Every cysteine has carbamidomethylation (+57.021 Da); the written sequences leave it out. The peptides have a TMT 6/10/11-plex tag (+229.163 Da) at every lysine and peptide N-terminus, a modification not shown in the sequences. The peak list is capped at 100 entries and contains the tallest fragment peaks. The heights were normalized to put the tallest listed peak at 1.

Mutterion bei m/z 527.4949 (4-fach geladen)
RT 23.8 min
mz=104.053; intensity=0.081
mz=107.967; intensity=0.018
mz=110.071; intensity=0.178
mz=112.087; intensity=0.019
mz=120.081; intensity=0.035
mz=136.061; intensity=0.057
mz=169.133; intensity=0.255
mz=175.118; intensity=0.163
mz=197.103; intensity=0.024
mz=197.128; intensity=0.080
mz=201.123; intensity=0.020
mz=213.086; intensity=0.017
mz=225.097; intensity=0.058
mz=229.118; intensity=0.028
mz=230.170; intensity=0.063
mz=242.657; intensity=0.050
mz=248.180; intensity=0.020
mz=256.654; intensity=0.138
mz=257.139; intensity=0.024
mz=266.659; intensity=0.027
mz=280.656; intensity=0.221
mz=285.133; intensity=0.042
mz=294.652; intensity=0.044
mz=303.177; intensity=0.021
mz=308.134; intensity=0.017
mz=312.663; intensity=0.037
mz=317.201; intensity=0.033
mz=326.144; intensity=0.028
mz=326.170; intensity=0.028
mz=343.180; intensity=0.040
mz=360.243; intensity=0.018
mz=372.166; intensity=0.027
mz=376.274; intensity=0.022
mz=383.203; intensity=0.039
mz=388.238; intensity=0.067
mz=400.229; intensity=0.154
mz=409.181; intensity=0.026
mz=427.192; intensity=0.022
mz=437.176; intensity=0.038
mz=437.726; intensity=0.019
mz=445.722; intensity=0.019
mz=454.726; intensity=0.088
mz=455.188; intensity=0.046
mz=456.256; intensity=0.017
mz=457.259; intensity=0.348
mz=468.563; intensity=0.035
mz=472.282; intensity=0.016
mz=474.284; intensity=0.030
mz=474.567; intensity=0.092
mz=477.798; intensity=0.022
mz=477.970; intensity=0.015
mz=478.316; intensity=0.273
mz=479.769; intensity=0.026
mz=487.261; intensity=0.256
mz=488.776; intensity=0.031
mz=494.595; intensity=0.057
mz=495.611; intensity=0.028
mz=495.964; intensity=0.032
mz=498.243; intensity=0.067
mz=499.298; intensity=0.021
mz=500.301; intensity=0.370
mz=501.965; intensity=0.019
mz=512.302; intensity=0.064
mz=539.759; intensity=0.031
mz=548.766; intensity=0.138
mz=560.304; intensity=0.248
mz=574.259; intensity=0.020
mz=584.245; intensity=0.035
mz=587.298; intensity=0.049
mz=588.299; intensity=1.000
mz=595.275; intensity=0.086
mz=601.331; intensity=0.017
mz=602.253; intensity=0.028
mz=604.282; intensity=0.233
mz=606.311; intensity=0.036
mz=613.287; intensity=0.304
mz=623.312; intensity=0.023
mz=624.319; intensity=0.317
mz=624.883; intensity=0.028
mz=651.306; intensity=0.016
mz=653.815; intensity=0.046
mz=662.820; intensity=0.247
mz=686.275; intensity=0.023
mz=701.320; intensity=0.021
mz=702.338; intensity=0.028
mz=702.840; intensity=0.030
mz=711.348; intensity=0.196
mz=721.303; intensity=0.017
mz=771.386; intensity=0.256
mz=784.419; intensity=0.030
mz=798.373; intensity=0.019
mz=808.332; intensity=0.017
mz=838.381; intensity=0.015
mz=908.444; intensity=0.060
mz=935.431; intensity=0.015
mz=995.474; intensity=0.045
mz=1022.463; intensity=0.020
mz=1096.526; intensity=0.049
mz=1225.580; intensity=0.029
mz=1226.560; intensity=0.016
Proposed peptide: SAS[Phospho]MPVETSHFHSPQR
Estimated confidence: 99%
Calculated mass: 2105.9557 Da
Precursor mass error: -2.5 ppm
Bonds covered: 14 of 15
Neutral mass: 2105.950 Da
Order taken from the database: S3-M4
Annotated peaks:
175.12  y1 +R
303.18  y2 +Q
400.23  y3 +P
487.26  y4 +S
624.32  y5 +H
312.66  y5^2+
771.39  y6 +F
908.44  y7 +H
454.73  y7^2+
995.47  y8 +S
498.24  y8^2+
1096.53  y9 +T
548.77  y9^2+
613.29  y10^2+ +E
662.82  y11^2+ +V
711.35  y12^2+ +P
474.57  y12^3+
317.20  b1 +S
388.24  b2 +A
686.28  b4 +S[Phospho]M
383.20  y3-NH3
606.31  y5-H2O
445.72  y7-H2O^2+
539.76  y9-H2O^2+
604.28  y10-H2O^2+
653.82  y11-H2O^2+
702.34  y12-H2O^2+
702.84  y12-NH3^2+
457.26  b3-H3PO4
588.30  b4-H3PO4
784.42  b6-H3PO4
360.24  a2
169.13  int(PV-CO)
197.10  int(SH-CO)
197.13  int(PV)
201.12  int(VE-CO)
225.10  int(SH)
229.12  int(VE)
257.14  int(HF-CO)
285.13  int(HF)
308.13  int(TSH-H2O)
326.14  int(TSH)
326.17  int(PVE)
372.17  int(SHF)
455.19  int(ETSH)
651.31  int(PVETSH)
104.05  imm M
110.07  imm H
112.09  imm R-NH3
120.08  imm F
230.17  tag ion

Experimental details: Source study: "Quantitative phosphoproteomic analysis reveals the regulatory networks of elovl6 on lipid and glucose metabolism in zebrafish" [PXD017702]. Organism of origin: Danio rerio. Sample conditions: material: liver; extract: IMAC phosphopeptide enrichment; tmt mix: wild type and elovl6 knockout livers. Proteins were digested with trypsin. Spectra from Q Exactive Plus, fragmentation method HCD.